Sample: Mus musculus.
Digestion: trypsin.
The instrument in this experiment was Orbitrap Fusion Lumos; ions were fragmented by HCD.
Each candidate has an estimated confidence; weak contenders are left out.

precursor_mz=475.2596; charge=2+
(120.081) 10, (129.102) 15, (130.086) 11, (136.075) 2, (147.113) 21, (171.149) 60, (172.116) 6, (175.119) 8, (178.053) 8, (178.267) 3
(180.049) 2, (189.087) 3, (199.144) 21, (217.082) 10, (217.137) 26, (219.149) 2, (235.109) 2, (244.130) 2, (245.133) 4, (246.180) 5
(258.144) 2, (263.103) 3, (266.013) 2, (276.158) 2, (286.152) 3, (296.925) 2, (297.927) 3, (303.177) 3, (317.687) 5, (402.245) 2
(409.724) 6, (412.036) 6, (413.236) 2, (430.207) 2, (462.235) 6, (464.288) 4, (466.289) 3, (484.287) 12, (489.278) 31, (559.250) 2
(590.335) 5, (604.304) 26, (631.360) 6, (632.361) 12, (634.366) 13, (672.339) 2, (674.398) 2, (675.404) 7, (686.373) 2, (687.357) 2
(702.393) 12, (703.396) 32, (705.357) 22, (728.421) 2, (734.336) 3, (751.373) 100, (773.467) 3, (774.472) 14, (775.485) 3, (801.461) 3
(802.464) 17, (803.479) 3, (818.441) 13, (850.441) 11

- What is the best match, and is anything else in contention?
  1. VVFDSVQR | 0.99

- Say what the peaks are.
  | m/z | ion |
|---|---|
| 751.373 | y6 |
| 171.149 | a2 |
| 489.278 | y4 |
| 604.304 | y5 |
| 199.144 | b2 |
| 850.441 | y7 |
| 120.081 | imm(F) |
| 175.119 | y1 |
| 286.152 | y2-17 |
| 303.177 | y2 |
| 263.103 | internal FD |
| 402.245 | y3 |
| 235.109 | internal FD-28 |
Further peaks fit a co-eluting peptide: RVIDFAVK (2+), giving y1 147.113, y2 246.180, y4 464.288, b4 484.287, b5 631.360, b6 702.393, b7 801.461